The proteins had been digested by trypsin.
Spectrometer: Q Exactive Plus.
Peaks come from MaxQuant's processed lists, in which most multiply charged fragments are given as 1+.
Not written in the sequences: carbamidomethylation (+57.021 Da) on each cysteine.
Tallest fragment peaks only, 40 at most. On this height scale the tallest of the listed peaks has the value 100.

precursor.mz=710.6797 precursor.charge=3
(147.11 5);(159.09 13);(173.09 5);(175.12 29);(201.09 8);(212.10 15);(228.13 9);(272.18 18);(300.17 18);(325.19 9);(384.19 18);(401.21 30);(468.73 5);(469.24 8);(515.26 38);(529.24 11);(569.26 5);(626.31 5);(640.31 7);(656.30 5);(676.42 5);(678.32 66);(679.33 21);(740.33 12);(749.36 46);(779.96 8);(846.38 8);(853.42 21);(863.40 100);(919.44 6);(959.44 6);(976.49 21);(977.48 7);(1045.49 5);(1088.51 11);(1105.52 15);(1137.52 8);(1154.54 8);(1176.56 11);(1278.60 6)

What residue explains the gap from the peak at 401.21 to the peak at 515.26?
Observed 114.05, residue mass 114.04, matched to asparagine (N).

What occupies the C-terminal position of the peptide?
Arginine, i.e. R.

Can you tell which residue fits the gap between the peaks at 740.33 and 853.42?
The match is leucine or isoleucine (L/I): gap 113.09, residue mass 113.08.

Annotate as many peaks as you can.
* 159.09 = immonium W
* 173.09 = int(TA)
* 175.12 = y_1+
* 201.09 = int(AE)
* 212.10 = int(NP)
* 228.13 = int(NL)
* 272.18 = a_2+
* 300.17 = b_2+
* 325.19 = int(PNL)
* 384.19 = y_3-NH3+
* 401.21 = y_3+
* 515.26 = y_4+
* 529.24 = b_4+
* 626.31 = int(PNLTAE)
* 678.32 = y_5+
* 740.33 = b_6+
* 749.36 = y_6+
* 853.42 = b_7+
* 863.40 = y_7+
* 976.49 = y_8+
* 1088.51 = y_9-NH3+
* 1105.52 = y_9+
* 1137.52 = b_10-NH3+
* 1154.54 = b_10+
* 1176.56 = y_10+

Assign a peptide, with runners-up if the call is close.
IWDNPNLTAELNAYNPER, 99%

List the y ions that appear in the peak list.
y1, y3, y4, y5, y6, y7, y8, y9 and y10.

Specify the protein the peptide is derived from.
Outer membrane protein, cobalt-zinc-cadmium efflux system (SAMN05444388_1216, A0A1M5VY65), residues 58 to 75.